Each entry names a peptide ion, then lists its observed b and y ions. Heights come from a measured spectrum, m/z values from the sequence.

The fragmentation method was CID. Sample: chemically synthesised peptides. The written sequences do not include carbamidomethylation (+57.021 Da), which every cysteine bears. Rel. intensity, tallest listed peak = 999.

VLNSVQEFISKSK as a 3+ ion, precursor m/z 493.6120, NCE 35
213.160: I = 60 b2
483.766: I = 20 y8++
533.301: I = 20 y9++
576.817: I = 40 y10++
633.838: I = 999 y11++
690.380: I = 160 y12++

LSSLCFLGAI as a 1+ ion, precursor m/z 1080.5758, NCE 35
373.245: I = 20 y4
520.313: I = 90 y5
561.270: I = 30 b5
680.344: I = 180 y6
708.339: I = 170 b6
793.428: I = 210 y7
821.423: I = 529 b7
878.444: I = 260 b8
880.460: I = 60 y8
949.481: I = 999 b9
967.492: I = 50 y9

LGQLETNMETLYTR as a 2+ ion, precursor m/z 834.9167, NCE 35
276.167: I = 173 y2
299.171: I = 135 b3
412.255: I = 135 b4
439.230: I = 653 y3
541.298: I = 173 b5
552.314: I = 269 y4
629.293: I = 38 y10++
642.346: I = 135 b6
653.362: I = 519 y5
685.835: I = 38 y11++
749.864: I = 288 y12++
756.389: I = 115 b7
778.375: I = 230 y13++
782.404: I = 557 y6
887.429: I = 154 b8
913.445: I = 346 y7
1016.472: I = 135 b9
1027.488: I = 365 y8
1117.519: I = 96 b10
1128.535: I = 999 y9
1230.604: I = 230 b11
1257.578: I = 557 y10
1370.662: I = 230 y11
1393.667: I = 154 b12
1494.714: I = 96 b13

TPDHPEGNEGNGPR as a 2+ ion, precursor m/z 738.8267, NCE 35
314.135: I = 20 b3
451.194: I = 150 b4
500.258: I = 80 y5
513.734: I = 120 y10++
548.246: I = 10 b5
582.263: I = 609 y11++
629.300: I = 20 y6
639.777: I = 320 y12++
677.289: I = 50 b6
688.303: I = 90 y13++
800.365: I = 120 y8
848.353: I = 10 b8
929.407: I = 90 y9
977.396: I = 50 b9
1026.460: I = 999 y10
1148.460: I = 10 b11
1163.519: I = 70 y11
1278.546: I = 20 y12

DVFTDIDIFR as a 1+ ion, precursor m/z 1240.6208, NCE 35
435.271: I = 330 y3
463.219: I = 10 b4
550.298: I = 30 y4
578.246: I = 30 b5
663.382: I = 569 y5
691.330: I = 50 b6
778.409: I = 50 y6
806.357: I = 40 b7
879.457: I = 40 y7
919.441: I = 30 b8
1026.526: I = 60 y8
1125.594: I = 999 y9

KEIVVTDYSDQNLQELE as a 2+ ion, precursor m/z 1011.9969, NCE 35
371.229: I = 178 b3
390.187: I = 71 y3
470.297: I = 285 b4
518.246: I = 214 y4
569.366: I = 571 b5
575.785: I = 36 b10++
631.330: I = 71 y5
639.814: I = 71 b11++
670.413: I = 321 b6
696.836: I = 71 b12++
745.373: I = 178 y6
753.378: I = 285 b13++
785.440: I = 392 b7
817.407: I = 143 b14++
873.431: I = 999 y7
881.928: I = 321 b15++
948.504: I = 892 b8
988.458: I = 107 y8
1035.536: I = 178 b9
1075.490: I = 178 y9
1150.563: I = 178 b10
1238.554: I = 178 y10
1278.621: I = 250 b11
1353.580: I = 107 y11
1392.664: I = 178 b12
1454.628: I = 285 y12
1505.748: I = 214 b13
1553.697: I = 107 y13
1633.807: I = 143 b14
1652.765: I = 71 y14